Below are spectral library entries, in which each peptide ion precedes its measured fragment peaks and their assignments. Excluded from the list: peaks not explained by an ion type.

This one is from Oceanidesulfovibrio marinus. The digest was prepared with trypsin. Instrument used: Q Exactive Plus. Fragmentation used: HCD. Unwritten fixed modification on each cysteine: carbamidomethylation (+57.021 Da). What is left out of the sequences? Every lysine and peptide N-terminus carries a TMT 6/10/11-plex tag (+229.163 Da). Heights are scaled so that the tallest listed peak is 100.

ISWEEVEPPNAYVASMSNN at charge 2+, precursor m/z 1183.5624
104.053 3 immonium M
133.061 6 y1
136.075 5 immonium Y
191.084 4 int SM-28
202.082 12 int SN
212.102 2 int PN
219.080 7 int SM
230.077 5 y2-17
230.170 6 intact tag
247.103 12 y2
263.138 3 int YV
309.155 12 int PPN
315.259 3 a1
316.125 3 y3-18
317.109 10 y3-17
334.135 15 y3
343.253 9 b1
377.147 2 int ASMS
380.192 20 int PPNA
420.155 2 int SMSN
430.285 6 b2
447.165 2 y4-18
448.148 3 y4-17
465.175 7 y4
535.180 4 y5-17
543.255 16 int PPNAY
552.207 5 y5
606.217 3 y6-17
616.364 4 b3
623.244 5 y6
642.323 15 int PPNAYV
745.408 9 b4
846.455 2 a5
874.450 21 b5
945.523 3 a6
955.516 2 b6-18
973.518 32 b6
1074.562 8 a7
1084.548 2 b7-18
1102.561 100 b7
1199.610 4 b8
1247.536 7 y12-17
1264.562 16 y12
1410.707 2 b10
1481.745 5 b11
Confidence: 99%

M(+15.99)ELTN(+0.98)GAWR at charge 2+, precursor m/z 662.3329
158.092 2 y1-17
159.092 5 immonium W
175.119 8 y1
230.170 4 intact tag
344.171 3 y2-17
377.205 1 b1
442.250 2 b2-64
489.256 24 y4
555.333 1 b3-64
604.284 3 y5
630.332 100 precursor-64^2+
656.381 1 b4-64
771.408 11 b5-64
818.420 1 y7
835.407 3 b5
899.467 2 b7-64
947.458 1 y8
963.470 2 b7
1085.540 1 b8-64
Confidence: 99%